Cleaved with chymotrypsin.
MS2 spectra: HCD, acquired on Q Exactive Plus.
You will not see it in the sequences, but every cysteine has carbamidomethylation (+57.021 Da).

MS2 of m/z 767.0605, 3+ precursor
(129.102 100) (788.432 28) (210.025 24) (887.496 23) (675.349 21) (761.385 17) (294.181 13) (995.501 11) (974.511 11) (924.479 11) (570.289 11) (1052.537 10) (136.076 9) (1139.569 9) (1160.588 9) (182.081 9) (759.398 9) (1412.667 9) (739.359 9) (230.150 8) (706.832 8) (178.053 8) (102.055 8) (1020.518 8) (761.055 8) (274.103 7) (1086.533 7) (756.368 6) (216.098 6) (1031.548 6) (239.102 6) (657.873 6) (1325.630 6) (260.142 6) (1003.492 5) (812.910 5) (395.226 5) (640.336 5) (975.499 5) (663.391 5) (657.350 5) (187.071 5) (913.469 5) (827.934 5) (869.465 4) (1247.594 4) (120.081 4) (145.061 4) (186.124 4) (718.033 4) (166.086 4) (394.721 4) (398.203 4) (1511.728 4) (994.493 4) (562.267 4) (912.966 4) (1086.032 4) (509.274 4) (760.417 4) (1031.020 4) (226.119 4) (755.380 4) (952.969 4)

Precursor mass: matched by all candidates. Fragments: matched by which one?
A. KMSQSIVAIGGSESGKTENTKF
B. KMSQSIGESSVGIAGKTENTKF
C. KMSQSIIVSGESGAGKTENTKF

C. How many b and y ions does each candidate match? 16 for A, 17 for B and 30 for C.

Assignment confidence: high
Marked peaks: 102.06 is imm. E, 120.08 is imm. F, 145.06 is int(SG), 166.09 is y1, 186.12 is int(GK), 187.07 is int(GE), 216.10 is int(SQ), 230.15 is int(KT), 260.14 is b2, 274.10 is int(SGE), 294.18 is y2, 394.72 is b7^2, 395.23 is y3, 509.27 is y4, 562.27 is b5, 570.29 is y11^2, 675.35 is b6, 706.83 is y14^2, 739.36 is y6, 756.37 is y15^2, 761.06 is precursor-H2O^3, 761.39 is precursor-NH3^3, 788.43 is b7, 812.91 is y16^2, 869.47 is y17^2, 887.50 is b8, 912.97 is y18^2, 913.47 is y18^2 M+1, 924.48 is y8, 952.97 is b19^2, 994.49 is b20-H2O^2, 995.50 is y9, 1003.49 is b20^2, 1020.52 is y20^2, 1031.55 is b10, 1052.54 is y10, 1086.03 is y21^2, 1086.53 is y21^2 M+1, 1139.57 is y11, 1160.59 is b11, 1325.63 is y13, 1412.67 is y14, 1511.73 is y15